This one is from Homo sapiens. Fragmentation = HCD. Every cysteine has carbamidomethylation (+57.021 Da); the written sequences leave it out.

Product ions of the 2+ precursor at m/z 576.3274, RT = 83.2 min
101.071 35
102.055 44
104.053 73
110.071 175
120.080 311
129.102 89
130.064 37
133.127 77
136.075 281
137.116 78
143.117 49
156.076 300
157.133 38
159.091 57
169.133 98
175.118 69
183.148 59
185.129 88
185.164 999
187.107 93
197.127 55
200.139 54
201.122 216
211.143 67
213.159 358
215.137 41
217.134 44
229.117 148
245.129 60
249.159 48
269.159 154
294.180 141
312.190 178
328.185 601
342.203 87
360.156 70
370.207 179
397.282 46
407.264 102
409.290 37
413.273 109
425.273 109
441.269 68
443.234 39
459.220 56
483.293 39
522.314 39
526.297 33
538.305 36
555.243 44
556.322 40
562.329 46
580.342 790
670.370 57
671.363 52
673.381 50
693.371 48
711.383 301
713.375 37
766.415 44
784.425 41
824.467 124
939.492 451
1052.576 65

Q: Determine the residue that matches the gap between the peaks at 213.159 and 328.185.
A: The residue mass of aspartate (D) is 115.027, which matches the gap of 115.026.

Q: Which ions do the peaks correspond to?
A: y1 = 156.076 | y2 = 269.159 | y3 = 370.207 | y4 = 483.293 | y5 = 580.342 | y6 = 711.383 | y7 = 824.467 | y8 = 939.492 | y9 = 1052.576 | b2 = 213.159 | b3 = 328.185 | b4 = 441.269 | y5-H2O = 562.329 | y6-H2O = 693.371 | a2 = 185.164 | a4 = 413.273 | PL-CO internal = 183.148 | LT-H2O internal = 197.127 | LD-CO internal = 201.122 | PL internal = 211.143 | LT internal = 215.137 | IM-CO internal = 217.134 | LD internal = 229.117 | IM internal = 245.129 | PLT-H2O internal = 294.180 | PLT internal = 312.190 | LDI internal = 342.203 | DIM internal = 360.156 | PLTL internal = 425.273 | imm(M) = 104.053 | imm(H) = 110.071

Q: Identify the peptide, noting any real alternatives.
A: VLDIMPLTLH (0.99)

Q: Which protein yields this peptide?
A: ATP-dependent RNA helicase DDX24 (DDX24, Q9GZR7), residues 609 to 618.

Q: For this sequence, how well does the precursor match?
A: The calculated m/z equals 576.3283; accordingly, the error equals -1.5 ppm.

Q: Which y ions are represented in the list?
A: y1, y2, y3, y4, y5, y6, y7, y8 and y9.